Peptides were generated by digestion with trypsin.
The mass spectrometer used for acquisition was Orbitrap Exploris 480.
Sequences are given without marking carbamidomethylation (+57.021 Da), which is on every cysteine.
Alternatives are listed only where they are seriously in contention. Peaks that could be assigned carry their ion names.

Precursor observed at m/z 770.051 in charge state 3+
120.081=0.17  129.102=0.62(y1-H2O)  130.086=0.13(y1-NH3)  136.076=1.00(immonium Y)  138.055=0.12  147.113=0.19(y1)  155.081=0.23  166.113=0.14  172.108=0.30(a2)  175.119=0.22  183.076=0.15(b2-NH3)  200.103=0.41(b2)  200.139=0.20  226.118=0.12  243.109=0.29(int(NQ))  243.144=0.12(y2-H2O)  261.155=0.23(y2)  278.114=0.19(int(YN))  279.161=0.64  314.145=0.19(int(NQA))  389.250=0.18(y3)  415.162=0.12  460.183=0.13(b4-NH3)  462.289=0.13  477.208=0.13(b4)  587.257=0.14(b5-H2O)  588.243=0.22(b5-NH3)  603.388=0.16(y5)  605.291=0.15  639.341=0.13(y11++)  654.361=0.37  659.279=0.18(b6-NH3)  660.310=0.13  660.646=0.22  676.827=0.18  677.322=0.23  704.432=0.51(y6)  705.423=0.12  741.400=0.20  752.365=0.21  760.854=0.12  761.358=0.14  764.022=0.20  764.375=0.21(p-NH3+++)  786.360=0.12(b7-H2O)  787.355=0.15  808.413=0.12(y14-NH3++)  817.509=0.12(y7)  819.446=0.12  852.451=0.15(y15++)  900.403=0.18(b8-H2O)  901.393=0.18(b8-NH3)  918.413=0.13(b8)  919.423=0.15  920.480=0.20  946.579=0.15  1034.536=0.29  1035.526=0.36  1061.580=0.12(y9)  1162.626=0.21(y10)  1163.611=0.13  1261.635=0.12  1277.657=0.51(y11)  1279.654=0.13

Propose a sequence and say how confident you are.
{"QAYNQAQNIN[Deamidated]TDEITTLKNK": "probable, 95%"}

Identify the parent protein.
Apolipoprotein A-I (LOC127362115, A0A8P4GDQ8), residues 218 to 237.

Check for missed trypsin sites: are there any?
1: after K18.